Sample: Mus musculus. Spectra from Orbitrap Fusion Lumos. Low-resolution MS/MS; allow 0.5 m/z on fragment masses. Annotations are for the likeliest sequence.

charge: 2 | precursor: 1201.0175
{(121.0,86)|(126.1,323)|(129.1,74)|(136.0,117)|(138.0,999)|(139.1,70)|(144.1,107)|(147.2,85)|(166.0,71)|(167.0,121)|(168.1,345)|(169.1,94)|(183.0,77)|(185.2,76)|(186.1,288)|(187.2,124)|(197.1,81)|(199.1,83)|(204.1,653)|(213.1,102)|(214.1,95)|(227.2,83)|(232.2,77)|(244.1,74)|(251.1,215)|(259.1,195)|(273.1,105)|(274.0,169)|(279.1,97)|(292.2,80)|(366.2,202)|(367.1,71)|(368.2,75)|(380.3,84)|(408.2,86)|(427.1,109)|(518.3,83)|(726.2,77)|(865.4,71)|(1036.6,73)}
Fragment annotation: nothing assigned
Proposed sequence: unknown